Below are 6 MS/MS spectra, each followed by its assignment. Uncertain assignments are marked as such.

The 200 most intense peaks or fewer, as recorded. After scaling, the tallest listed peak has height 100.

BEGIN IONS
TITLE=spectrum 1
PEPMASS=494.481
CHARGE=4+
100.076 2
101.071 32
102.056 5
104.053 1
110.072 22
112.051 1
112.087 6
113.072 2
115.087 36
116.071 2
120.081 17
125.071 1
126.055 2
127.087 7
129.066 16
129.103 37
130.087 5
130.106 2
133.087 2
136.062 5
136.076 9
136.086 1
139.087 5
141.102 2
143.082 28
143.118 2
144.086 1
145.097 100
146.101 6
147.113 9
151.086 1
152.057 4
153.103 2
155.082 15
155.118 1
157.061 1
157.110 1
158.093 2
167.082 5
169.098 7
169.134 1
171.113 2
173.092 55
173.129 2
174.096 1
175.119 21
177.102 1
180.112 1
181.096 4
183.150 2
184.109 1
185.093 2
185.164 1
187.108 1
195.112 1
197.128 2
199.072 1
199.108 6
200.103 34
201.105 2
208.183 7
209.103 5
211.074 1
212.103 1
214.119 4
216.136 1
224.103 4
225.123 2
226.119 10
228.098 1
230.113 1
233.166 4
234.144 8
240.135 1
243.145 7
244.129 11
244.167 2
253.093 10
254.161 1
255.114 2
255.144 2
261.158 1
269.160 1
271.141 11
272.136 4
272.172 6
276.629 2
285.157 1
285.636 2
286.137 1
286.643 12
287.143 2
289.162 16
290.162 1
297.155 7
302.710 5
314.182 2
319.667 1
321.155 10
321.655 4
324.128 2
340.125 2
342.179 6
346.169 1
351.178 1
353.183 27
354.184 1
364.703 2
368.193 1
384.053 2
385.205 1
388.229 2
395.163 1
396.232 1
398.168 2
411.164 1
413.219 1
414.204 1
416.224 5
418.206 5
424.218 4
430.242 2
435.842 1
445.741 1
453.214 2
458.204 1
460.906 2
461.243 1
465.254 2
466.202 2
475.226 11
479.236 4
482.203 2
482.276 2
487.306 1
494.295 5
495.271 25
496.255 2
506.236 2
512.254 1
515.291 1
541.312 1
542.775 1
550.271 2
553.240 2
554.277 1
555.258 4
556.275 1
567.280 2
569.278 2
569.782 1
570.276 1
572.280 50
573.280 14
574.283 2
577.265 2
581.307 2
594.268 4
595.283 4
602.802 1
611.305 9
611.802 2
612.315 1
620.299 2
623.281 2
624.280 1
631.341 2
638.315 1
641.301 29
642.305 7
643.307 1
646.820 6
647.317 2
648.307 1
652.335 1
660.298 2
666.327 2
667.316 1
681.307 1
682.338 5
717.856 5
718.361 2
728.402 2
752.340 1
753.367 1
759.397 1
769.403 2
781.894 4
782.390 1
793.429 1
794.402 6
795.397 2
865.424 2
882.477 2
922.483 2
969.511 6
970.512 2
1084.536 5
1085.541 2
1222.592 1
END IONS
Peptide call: TAAAGAAAAHDSLKS(+79.97)PGENR, probability 98%
Peaks accounted for:
- AG-CO internal, 101.071
- Imm-E, 102.056
- Imm-H, 110.072
- Imm-R-NH3, 112.087
- AA-CO internal, 115.087
- AG internal, 129.066
- AA internal, 143.082
- AA internal isotope, 144.086
- a(2)+, 145.097
- a(2)+ isotope, 146.101
- b(2)-H2O+, 155.082
- y(1)-H2O+, 157.110
- y(1)-NH3+, 158.093
- b(2)+, 173.092
- b(2)+ isotope, 174.096
- y(1)+, 175.119
- AAG internal, 200.103
- AAG internal isotope, 201.105
- AH internal, 209.103
- AAA internal, 214.119
- a(3)+, 216.136
- b(3)-H2O+, 226.119
- b(3)+, 244.129
- HD internal, 253.093
- AAAG internal, 271.141
- y(2)-NH3+, 272.136
- AAAA internal, 285.157
- y(5)++, 286.643
- y(5)++ isotope, 287.143
- y(2)+, 289.162
- y(2)+ isotope, 290.162
- b(4)-H2O+, 297.155
- y(6)-H3PO4++, 321.155
- y(6)-H3PO4++ isotope, 321.655
- AHD internal, 324.128
- HDS internal, 340.125
- AAAH internal, 351.178
- y(7)-H3PO4++, 385.205
- AAHD internal, 395.163
- PGEN internal, 398.168
- AHDS internal, 411.164
- y(3)+, 418.206
- HDSL internal, 453.214
- y(4)-NH3+, 458.204
- y(4)+, 475.226
- b(7)-H2O+, 496.255
- LKS(+79.97)P internal, 506.236
- y(10)-H3PO4++, 542.775
- y(5)-NH3+, 555.258
- y(5)+, 572.280
- y(5)+ isotope, 573.280
- y(5)+ 2nd isotope, 574.283
- y(11)-H3PO4++, 611.305
- y(11)-H3PO4++ isotope, 611.802
- y(6)-H3PO4+, 641.301
- y(6)-H3PO4+ isotope, 642.305
- y(6)-H3PO4+ 2nd isotope, 643.307
- y(12)-H3PO4++, 646.820
- y(12)-H3PO4++ isotope, 647.317
- y(11)++, 660.298
- y(13)-H3PO4++, 682.338
- y(14)-H3PO4++, 717.856
- y(14)-H3PO4++ isotope, 718.361
- y(7)-H3PO4+, 769.403
- y(16)-H3PO4++, 781.894
- y(16)-H3PO4++ isotope, 782.390
- y(8)-H3PO4+, 882.477
- y(9)-H3PO4+, 969.511
- y(9)-H3PO4+ isotope, 970.512
- y(10)-H3PO4+, 1084.536
- y(10)-H3PO4+ isotope, 1085.541

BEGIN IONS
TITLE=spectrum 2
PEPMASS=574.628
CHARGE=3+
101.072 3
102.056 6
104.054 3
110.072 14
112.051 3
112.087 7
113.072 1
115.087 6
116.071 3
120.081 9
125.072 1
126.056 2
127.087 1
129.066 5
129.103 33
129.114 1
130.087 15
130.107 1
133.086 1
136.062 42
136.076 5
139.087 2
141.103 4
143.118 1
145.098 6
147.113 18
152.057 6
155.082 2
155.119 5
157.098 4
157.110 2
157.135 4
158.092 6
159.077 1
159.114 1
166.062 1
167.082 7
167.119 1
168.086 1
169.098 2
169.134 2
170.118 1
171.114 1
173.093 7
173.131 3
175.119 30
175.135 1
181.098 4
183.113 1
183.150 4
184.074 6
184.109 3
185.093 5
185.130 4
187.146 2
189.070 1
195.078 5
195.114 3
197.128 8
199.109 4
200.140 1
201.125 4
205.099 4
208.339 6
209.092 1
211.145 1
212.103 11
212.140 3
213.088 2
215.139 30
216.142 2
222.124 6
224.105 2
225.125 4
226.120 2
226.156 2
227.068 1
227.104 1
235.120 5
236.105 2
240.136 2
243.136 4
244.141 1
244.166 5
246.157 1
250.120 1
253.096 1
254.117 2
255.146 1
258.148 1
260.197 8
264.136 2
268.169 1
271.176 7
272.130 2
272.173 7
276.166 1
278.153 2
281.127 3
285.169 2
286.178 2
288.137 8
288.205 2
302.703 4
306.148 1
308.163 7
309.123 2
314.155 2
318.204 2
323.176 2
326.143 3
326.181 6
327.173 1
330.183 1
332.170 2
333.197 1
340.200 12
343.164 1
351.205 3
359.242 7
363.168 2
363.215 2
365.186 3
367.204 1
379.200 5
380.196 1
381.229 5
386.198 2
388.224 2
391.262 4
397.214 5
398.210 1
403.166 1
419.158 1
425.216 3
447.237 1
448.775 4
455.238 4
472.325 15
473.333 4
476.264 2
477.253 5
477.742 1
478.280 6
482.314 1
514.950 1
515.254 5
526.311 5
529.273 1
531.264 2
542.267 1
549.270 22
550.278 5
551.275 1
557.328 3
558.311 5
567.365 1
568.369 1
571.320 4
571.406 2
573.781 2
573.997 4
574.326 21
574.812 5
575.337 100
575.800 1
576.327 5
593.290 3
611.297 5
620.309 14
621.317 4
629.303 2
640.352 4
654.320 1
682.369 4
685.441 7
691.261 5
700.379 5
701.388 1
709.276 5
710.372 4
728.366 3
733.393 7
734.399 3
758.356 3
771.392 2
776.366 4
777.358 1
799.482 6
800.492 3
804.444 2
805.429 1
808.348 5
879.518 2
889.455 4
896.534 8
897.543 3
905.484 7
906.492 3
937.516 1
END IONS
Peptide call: RQSTS(+79.97)SVPNNVIALR, probability 35%; alternatively RQSTSS(+79.97)VPNNVIALR, probability 25%; alternatively RQS(+79.97)TSSVPNNVIALR, probability 25%; alternatively RQST(+79.97)SSVPNNVIALR, probability 15%
Peaks accounted for, assuming the first:
- Imm-Q, 101.072
- Imm-R-NH3, 112.087
- a(1)+, 129.114
- y(1)-H2O+, 157.110
- y(1)-NH3+, 158.092
- y(1)+, 175.119
- y(2)-NH3+, 271.176
- b(2)+, 285.169
- y(2)+, 288.205
- y(3)+, 359.242
- y(8)++, 448.775
- b(4)-H2O+, 455.238
- y(4)+, 472.325
- y(4)+ isotope, 473.333
- b(5)-H3PO4+, 542.267
- y(5)+, 571.406
- y(11)-H3PO4++, 576.327
- b(6)-H3PO4+, 629.303
- y(6)+, 685.441
- b(6)-H2O+, 709.276
- b(7)-H3PO4+, 728.366
- y(7)+, 799.482
- y(7)+ isotope, 800.492
- b(7)-H2O+, 808.348
- y(8)-NH3+, 879.518
- y(8)+, 896.534
- y(8)+ isotope, 897.543

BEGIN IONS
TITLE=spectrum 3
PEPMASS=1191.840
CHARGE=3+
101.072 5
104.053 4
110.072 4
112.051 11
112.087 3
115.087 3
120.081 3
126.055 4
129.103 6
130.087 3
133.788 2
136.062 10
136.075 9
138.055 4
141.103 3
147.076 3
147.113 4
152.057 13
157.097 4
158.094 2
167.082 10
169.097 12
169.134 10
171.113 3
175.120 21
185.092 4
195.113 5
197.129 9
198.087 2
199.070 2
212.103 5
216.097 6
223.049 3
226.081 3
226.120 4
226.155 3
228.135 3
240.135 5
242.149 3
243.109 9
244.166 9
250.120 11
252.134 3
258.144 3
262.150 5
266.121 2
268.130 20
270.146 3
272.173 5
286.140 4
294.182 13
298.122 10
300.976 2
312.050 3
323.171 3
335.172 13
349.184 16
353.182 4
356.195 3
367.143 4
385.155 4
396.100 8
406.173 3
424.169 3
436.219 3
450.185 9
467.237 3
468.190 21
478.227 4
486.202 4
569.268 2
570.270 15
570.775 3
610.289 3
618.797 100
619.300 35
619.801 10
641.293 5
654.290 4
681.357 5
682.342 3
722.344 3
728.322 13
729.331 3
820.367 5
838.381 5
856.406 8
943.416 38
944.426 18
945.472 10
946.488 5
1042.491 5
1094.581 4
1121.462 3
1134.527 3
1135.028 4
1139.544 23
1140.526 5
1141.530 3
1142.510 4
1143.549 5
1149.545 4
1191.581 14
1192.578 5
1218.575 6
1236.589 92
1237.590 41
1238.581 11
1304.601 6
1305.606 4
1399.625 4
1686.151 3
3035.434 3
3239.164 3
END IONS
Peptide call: S(+79.97)MPSTPATT(+79.97)PPGSTIQSMQNYPPVSQSYESSR, probability 10%; alternatively SMPSTPATT(+79.97)PPGSTIQS(+79.97)MQNYPPVSQSYESSR, probability 10%; alternatively S(+79.97)MPSTPATTPPGSTIQS(+79.97)MQNYPPVSQSYESSR, probability 10%; alternatively SMPST(+79.97)PATTPPGSTIQS(+79.97)MQNYPPVSQSYESSR, probability 10%
Peaks accounted for, assuming the first:
- Imm-Q, 101.072
- Imm-M, 104.053
- Imm-R-NH3, 112.087
- Imm-Y, 136.075
- PA-CO internal, 141.103
- PS-CO internal, 157.097
- y(1)-NH3+, 158.094
- PS-H2O internal, 167.082
- PA internal, 169.097
- PV-CO internal, 169.134
- y(1)+, 175.120
- PS internal, 185.092
- PP internal, 195.113
- PV internal, 197.129
- QS-H2O internal, 198.087
- QS internal, 216.097
- IQ internal, 242.149
- QN internal, 243.109
- PPG internal, 252.134
- y(2)+, 262.150
- PST-H2O internal, 268.130
- TPA internal, 270.146
- PST internal, 286.140
- PPV internal, 294.182
- b(3)-H3PO4+, 298.122
- y(3)+, 349.184
- b(4)-H3PO4+, 385.155
- b(3)+, 396.100
- QNY internal, 406.173
- y(4)+, 478.227
- b(5)-H3PO4+, 486.202
- y(10)++, 570.270
- y(10)++ isotope, 570.775
- y(11)-NH3++, 610.289
- y(11)++, 618.797
- y(11)++ isotope, 619.300
- y(11)++ 2nd isotope, 619.801
- y(5)+, 641.293
- b(7)-H3PO4+, 654.290
- y(6)+, 728.322
- y(6)+ isotope, 729.331
- y(7)-H2O+, 838.381
- y(8)+, 943.416
- y(8)+ isotope, 944.426
- y(9)+, 1042.491
- y(10)+, 1139.544
- y(11)-H2O+, 1218.575
- y(11)+, 1236.589
- y(11)+ isotope, 1237.590
- y(11)+ 2nd isotope, 1238.581

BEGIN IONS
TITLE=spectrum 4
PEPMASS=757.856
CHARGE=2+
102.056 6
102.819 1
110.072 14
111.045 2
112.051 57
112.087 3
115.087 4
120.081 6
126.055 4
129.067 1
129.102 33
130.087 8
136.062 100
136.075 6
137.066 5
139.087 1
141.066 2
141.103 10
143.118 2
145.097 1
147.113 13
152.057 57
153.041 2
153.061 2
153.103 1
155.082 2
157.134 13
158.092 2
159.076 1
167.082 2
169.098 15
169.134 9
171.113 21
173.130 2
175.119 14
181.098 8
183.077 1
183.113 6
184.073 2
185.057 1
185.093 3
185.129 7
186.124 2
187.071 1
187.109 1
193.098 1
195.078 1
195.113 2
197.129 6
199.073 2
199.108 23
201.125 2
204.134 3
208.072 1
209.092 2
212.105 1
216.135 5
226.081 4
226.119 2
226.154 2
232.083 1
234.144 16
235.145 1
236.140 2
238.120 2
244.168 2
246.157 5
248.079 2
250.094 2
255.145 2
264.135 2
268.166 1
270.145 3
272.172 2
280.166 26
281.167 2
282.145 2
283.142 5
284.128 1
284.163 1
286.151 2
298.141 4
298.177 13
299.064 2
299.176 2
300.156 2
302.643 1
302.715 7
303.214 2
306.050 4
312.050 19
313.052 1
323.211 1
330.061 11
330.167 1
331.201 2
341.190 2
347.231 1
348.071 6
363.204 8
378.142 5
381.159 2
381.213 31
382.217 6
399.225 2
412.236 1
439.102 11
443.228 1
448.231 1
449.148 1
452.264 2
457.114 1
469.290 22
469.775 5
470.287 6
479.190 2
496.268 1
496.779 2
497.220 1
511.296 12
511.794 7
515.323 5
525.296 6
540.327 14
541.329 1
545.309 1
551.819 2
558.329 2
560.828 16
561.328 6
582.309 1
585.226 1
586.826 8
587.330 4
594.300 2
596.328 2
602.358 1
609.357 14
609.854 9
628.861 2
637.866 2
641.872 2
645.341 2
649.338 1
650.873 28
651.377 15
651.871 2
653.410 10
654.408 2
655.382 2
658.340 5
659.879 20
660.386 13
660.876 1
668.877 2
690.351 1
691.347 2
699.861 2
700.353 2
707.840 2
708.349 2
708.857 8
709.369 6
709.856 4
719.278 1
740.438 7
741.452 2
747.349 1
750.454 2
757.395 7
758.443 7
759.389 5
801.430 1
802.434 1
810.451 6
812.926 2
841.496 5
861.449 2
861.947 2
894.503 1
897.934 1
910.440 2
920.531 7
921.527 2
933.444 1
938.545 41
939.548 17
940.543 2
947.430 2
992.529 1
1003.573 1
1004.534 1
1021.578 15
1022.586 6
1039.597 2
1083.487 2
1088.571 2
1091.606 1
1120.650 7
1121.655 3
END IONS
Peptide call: TPVT(+79.97)PTSIAPS(+79.97)RK, probability 65%; alternatively T(+79.97)PVTPTSIAPS(+79.97)RK, probability 30%
Peaks accounted for, assuming the first:
- Imm-R-NH3, 112.087
- y(1)-H2O+, 129.102
- y(1)-NH3+, 130.087
- y(1)+, 147.113
- a(2)+, 171.113
- b(2)-H2O+, 181.098
- b(2)+, 199.108
- b(3)-H2O+, 280.166
- b(3)-H2O+ isotope, 281.167
- b(3)+, 298.177
- b(3)+ isotope, 299.176
- PVT(+79.97) internal, 378.142
- b(4)-H3PO4+, 381.213
- b(4)-H3PO4+ isotope, 382.217
- PTSI internal, 399.225
- y(4)-H3PO4+, 469.290
- y(9)-H3PO4++, 469.775
- y(4)-H3PO4+ isotope, 470.287
- b(4)+, 479.190
- y(5)-H3PO4+, 540.327
- y(5)-H3PO4+ isotope, 541.329
- y(6)-H3PO4+, 653.410
- y(6)-H3PO4+ isotope, 654.408
- y(12)-H3PO4++, 658.340
- parent-H3PO4++, 708.857
- parent-H3PO4++ isotope, 709.369
- y(7)-H3PO4+, 740.438
- y(7)-H3PO4+ isotope, 741.452
- y(8)-H3PO4+, 841.496
- y(9)-H3PO4+, 938.545
- y(9)-H3PO4+ isotope, 939.548
- y(9)-H3PO4+ 2nd isotope, 940.543

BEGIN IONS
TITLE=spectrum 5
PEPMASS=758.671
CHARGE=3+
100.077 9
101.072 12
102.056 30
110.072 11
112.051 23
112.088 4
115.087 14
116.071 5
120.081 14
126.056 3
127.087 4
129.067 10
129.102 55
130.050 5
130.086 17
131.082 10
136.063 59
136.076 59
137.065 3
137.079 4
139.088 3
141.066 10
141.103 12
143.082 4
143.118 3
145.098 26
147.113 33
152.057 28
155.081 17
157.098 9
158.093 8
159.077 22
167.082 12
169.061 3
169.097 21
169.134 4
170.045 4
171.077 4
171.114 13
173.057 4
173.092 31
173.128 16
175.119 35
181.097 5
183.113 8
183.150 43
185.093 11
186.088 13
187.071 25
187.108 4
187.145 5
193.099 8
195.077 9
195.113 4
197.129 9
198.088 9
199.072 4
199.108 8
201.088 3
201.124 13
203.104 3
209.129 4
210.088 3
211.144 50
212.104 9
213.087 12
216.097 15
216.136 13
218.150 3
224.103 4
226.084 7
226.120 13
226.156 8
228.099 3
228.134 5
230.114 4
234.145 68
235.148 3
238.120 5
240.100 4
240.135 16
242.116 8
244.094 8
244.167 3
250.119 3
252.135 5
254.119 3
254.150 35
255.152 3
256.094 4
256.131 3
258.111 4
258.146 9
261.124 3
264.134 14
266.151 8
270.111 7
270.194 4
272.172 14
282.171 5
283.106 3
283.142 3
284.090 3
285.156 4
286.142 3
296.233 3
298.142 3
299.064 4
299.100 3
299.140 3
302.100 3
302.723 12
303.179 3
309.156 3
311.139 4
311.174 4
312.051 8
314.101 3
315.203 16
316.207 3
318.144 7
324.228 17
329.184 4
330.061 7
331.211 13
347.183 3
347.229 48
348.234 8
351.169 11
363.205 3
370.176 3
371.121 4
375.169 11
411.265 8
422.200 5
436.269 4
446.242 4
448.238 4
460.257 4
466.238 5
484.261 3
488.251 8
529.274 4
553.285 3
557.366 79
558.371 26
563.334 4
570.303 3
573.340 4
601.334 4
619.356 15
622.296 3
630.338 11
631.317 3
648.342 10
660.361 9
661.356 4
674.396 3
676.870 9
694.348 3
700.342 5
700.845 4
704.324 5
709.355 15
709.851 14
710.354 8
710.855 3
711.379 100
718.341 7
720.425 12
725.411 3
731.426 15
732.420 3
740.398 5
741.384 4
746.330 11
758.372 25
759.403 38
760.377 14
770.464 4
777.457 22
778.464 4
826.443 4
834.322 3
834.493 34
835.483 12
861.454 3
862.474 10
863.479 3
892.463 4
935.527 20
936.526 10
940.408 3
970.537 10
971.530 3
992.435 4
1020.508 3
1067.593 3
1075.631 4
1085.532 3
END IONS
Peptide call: not identified

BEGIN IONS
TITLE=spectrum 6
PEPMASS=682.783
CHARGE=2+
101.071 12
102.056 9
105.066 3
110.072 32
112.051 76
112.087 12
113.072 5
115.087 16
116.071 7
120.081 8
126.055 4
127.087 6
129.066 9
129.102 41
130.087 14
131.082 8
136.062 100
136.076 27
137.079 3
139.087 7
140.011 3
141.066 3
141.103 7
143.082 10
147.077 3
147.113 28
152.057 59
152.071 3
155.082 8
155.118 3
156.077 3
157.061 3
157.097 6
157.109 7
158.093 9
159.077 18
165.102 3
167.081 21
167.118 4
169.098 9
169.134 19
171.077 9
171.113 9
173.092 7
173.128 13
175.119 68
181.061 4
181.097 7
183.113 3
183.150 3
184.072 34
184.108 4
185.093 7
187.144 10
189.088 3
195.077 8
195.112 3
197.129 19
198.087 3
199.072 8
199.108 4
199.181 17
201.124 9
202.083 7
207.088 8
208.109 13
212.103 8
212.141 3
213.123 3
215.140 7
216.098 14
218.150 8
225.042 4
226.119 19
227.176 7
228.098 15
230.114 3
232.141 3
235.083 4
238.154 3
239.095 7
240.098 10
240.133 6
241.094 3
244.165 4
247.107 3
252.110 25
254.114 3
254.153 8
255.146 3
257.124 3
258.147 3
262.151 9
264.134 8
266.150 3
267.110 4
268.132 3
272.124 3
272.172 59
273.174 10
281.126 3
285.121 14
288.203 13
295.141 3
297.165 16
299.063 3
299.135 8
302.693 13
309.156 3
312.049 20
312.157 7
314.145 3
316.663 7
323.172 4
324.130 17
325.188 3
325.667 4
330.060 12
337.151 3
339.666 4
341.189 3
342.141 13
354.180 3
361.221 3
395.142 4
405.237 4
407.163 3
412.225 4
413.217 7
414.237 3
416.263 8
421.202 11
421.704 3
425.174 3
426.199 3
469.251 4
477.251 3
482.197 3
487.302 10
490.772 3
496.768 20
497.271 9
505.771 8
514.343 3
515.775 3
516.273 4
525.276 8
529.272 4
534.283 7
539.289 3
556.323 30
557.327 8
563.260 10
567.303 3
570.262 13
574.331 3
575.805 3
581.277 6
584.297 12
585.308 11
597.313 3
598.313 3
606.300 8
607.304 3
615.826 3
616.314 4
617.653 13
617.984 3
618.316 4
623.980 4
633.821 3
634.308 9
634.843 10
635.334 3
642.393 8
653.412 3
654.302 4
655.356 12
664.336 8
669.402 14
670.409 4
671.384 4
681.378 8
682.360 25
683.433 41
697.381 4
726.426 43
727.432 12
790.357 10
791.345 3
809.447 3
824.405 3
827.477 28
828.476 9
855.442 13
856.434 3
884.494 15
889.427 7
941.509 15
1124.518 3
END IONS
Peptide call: TGS(+79.97)GGTGIS(+79.97)AQLR, probability 95%
Peaks accounted for:
- Imm-Q, 101.071
- Imm-R-NH3, 112.087
- a(2)+, 131.082
- b(2)-H2O+, 141.066
- y(1)-H2O+, 157.109
- y(1)-NH3+, 158.093
- b(2)+, 159.077
- y(1)+, 175.119
- GGT-H2O internal, 198.087
- GGT internal, 216.098
- b(3)-H3PO4+, 228.098
- b(4)-H3PO4+, 285.121
- y(2)+, 288.203
- b(5)-H3PO4+, 342.141
- y(8)-H3PO4++, 414.237
- y(3)+, 416.263
- y(4)+, 487.302
- y(5)-H3PO4+, 556.323
- y(5)-H3PO4+ isotope, 557.327
- y(5)+, 654.302
- y(6)-H3PO4+, 669.402
- y(6)-H3PO4+ isotope, 670.409
- y(7)-H3PO4+, 726.426
- y(7)-H3PO4+ isotope, 727.432
- y(7)+, 824.405
- y(8)-H3PO4+, 827.477
- y(8)-H3PO4+ isotope, 828.476
- y(9)-H3PO4+, 884.494
- y(10)-H3PO4+, 941.509

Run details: Species of origin: Neurospora crassa. The study asks how Neurospora crassa changes protein phosphorylation in the first minutes after sensing plant cell wall-related sugars. Sucrose-grown wild-type mycelium was starved briefly, then shifted for 2 min to D-galacturonic acid plus L-rhamnose, D-glucose, D-xylose, cellobiose or glucomannodextrins, or kept for 1 h without carbon, with 4 biological replicates. Global proteome and IMAC-enriched phosphoproteome were measured label-free. MS used: Q Exactive.